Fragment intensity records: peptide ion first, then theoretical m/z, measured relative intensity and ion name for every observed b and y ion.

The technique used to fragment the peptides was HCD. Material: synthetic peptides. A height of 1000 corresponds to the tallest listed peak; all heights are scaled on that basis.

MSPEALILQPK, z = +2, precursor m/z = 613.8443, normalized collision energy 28
{147.1128, 7} <y1>
{219.0798, 65} <b2>
{244.1656, 99} <y2>
{316.1326, 1} <b3>
{372.2242, 35} <y3>
{445.1751, 8} <b4>
{456.2816, 1} <y8²⁺>
{485.3082, 66} <y4>
{504.8080, 1000} <y9²⁺>
{516.2123, 13} <b5>
{548.3240, 44} <y10²⁺>
{598.3923, 78} <y5>
{629.2963, 15} <b6>
{711.4763, 62} <y6>
{742.3804, 10} <b7>
{782.5134, 109} <y7>
{855.4645, 5} <b8>
{911.5560, 42} <y8>
{983.5230, 3} <b9>
{1008.6088, 88} <y9>
{1095.6409, 18} <y10>

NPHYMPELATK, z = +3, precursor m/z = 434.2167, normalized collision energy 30
{147.1128, 390} <y1>
{212.1030, 20} <b2>
{216.6445, 45} <y4²⁺>
{248.1605, 492} <y2>
{256.6162, 58} <b4²⁺>
{319.1976, 619} <y3>
{329.6921, 664} <y6²⁺>
{349.1619, 387} <b3>
{370.6629, 19} <b6²⁺>
{432.2816, 775} <y4>
{512.2252, 544} <b4>
{545.2735, 107} <y9²⁺>
{561.3243, 378} <y5>
{593.7999, 63} <y10²⁺>
{643.2657, 463} <b5>
{658.3770, 1000} <y6>
{789.4175, 27} <y7>
{869.3610, 73} <b7>
{952.4808, 90} <y8>

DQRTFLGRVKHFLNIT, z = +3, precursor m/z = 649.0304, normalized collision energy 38
{120.0655, 438} <y1>
{233.1496, 144} <y2>
{244.0928, 101} <b2>
{400.1939, 116} <b3>
{460.2766, 55} <y4>
{486.2873, 298} <y8²⁺>
{487.7620, 229} <b8²⁺>
{501.2416, 34} <b4>
{537.2961, 133} <b9²⁺>
{601.3436, 326} <b10²⁺>
{669.8731, 481} <b11²⁺>
{743.4073, 494} <b12²⁺>
{744.4039, 92} <y6>
{799.9493, 946} <b13²⁺>
{856.9708, 1000} <b14²⁺>

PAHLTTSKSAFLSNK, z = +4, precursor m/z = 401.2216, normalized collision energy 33
{131.0815, 105} <y2²⁺>
{147.1128, 660} <y1>
{169.0972, 129} <b2>
{260.6476, 219} <b5²⁺>
{261.1557, 377} <y2>
{306.1561, 1000} <b3>
{348.1878, 931} <y3>
{419.2401, 231} <b4>
{461.2718, 542} <y4>
{497.7694, 92} <b10²⁺>
{502.2755, 153} <y14³⁺>
{571.3036, 84} <b11²⁺>
{592.3195, 136} <y11²⁺>
{608.3402, 303} <y5>
{766.4094, 283} <y7>

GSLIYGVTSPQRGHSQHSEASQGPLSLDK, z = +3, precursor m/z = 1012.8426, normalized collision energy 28
{147.1128, 200} <y1>
{258.1448, 482} <b3>
{262.1397, 158} <y2>
{371.2289, 292} <b4>
{462.2558, 174} <y4>
{672.3926, 118} <y6>
{684.8413, 250} <y13²⁺>
{729.4141, 228} <y7>
{903.4557, 181} <b17²⁺>
{967.4774, 109} <y18²⁺>
{1011.4930, 125} <b19²⁺>
{1080.0331, 196} <y20²⁺>
{1123.5491, 298} <y21²⁺>
{1154.5569, 127} <b22²⁺>
{1174.0729, 616} <y22²⁺>
{1223.6071, 312} <y23²⁺>
{1231.6165, 193} <y12>
{1252.1178, 1000} <y24²⁺>
{1333.6495, 811} <y25²⁺>
{1390.1915, 266} <y26²⁺>
{1720.8250, 112} <y16>

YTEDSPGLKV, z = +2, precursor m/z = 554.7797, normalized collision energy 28
{118.0863, 20} <y1>
{246.1812, 189} <y2>
{257.1734, 13} <y5²⁺>
{265.1183, 507} <b2>
{300.6894, 6} <y6²⁺>
{359.2653, 19} <y3>
{394.1609, 19} <b3>
{416.2867, 38} <y4>
{422.7242, 12} <y8²⁺>
{473.2480, 81} <y9²⁺>
{496.2402, 11} <b9²⁺>
{509.1878, 44} <b4>
{513.3395, 337} <y5>
{596.2198, 32} <b5>
{600.3715, 238} <y6>
{693.2726, 4} <b6>
{715.3985, 320} <y7>
{750.2941, 13} <b7>
{844.4411, 1000} <y8>
{863.3781, 50} <b8>
{945.4888, 526} <y9>
{991.4731, 6} <b9>

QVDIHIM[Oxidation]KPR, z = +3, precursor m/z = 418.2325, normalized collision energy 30
{175.1190, 223} <y1>
{228.1343, 15} <b2>
{272.1717, 277} <y2>
{274.1547, 191} <y4²⁺>
{330.6967, 284} <y5²⁺>
{399.2262, 991} <y6²⁺>
{400.2667, 225} <y3>
{455.7682, 458} <y7²⁺>
{513.2817, 1000} <y8²⁺>
{547.3021, 466} <y4>
{562.8159, 120} <y9²⁺>
{660.3862, 370} <y5>
{797.4451, 107} <y6>

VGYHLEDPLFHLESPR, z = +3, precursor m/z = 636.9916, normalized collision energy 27
{157.0972, 5} <b2>
{175.1190, 5} <y1>
{229.1133, 4} <b4²⁺>
{272.1717, 7} <y2>
{320.1605, 5} <b3>
{359.2037, 60} <y3>
{369.6983, 211} <y6²⁺>
{443.2325, 145} <y7²⁺>
{456.2165, 48} <b8²⁺>
{457.2194, 79} <b4>
{488.2463, 174} <y4>
{499.7745, 20} <y8²⁺>
{512.7585, 20} <b9²⁺>
{548.3009, 1000} <y9²⁺>
{570.3035, 82} <b5>
{586.2928, 7} <b10²⁺>
{601.3304, 252} <y5>
{605.8144, 57} <y10²⁺>
{654.8222, 156} <b11²⁺>
{670.3357, 146} <y11²⁺>
{699.3461, 33} <b6>
{711.3643, 54} <b12²⁺>
{726.8777, 252} <y12²⁺>
{738.3893, 211} <y6>
{775.8856, 34} <b13²⁺>
{795.4072, 108} <y13²⁺>
{814.3730, 425} <b7>
{819.4016, 6} <b14²⁺>
{885.4577, 115} <y7>
{905.4496, 20} <y15²⁺>
{911.4258, 32} <b8>
{998.5418, 8} <y8>
{1024.5098, 102} <b9>
{1095.5946, 22} <y9>
{1171.5782, 133} <b10>

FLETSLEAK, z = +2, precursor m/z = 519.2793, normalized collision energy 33
{147.1128, 358} <y1>
{218.1499, 249} <y2>
{261.1598, 396} <b2>
{347.1925, 105} <y3>
{460.2766, 107} <y4>
{547.3086, 142} <y5>
{648.3563, 451} <y6>
{777.3989, 1000} <y7>
{890.4829, 248} <y8>

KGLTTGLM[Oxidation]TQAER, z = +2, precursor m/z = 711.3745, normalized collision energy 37
{175.1190, 1000} <y1>
{186.1237, 364} <b2>
{299.2078, 748} <b3>
{304.1616, 113} <y2>
{375.1987, 294} <y3>
{400.2554, 374} <b4>
{501.3031, 72} <b5>
{503.2572, 472} <y4>
{558.3246, 42} <b6>
{604.3049, 632} <y5>
{671.4086, 165} <b7>
{751.3403, 323} <y6>
{864.4244, 148} <y7>
{921.4459, 705} <y8>
{1022.4935, 585} <y9>
{1123.5413, 521} <y10>
{1236.6252, 154} <y11>
{1293.6467, 395} <y12>